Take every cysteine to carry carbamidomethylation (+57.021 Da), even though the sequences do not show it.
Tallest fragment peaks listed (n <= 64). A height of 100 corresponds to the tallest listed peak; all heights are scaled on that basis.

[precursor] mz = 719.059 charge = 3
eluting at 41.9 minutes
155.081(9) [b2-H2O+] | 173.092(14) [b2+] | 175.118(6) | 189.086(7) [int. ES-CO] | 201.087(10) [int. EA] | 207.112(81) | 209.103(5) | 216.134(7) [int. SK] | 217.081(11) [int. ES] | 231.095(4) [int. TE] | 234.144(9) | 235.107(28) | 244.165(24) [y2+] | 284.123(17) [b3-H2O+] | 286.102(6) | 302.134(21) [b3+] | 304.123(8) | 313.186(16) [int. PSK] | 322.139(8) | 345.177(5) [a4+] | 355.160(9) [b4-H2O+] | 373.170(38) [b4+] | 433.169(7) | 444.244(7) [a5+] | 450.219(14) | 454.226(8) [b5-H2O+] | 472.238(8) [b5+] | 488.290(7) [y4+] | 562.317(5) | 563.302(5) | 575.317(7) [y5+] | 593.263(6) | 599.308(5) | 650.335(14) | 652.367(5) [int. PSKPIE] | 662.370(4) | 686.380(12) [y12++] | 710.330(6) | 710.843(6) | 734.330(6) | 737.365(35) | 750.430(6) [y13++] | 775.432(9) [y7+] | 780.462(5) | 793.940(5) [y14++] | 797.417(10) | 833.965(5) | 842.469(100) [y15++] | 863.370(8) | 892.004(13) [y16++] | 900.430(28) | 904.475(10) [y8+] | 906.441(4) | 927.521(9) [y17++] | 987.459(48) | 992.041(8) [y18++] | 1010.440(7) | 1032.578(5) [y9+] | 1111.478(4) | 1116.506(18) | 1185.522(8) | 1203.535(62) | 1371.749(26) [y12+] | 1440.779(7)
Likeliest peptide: ATEAVPSKPIEKESISPFPK - 99%
Modifications: none
Intensity explained: 48%
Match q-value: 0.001
Organism: Nasonia vitripennis
Measured neutral mass: 2154.155 Da

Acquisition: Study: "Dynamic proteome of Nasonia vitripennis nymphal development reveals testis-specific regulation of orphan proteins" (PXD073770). Organism of origin: Nasonia vitripennis. Proteins were cut into peptides with trypsin. Instrument used: Q Exactive HF.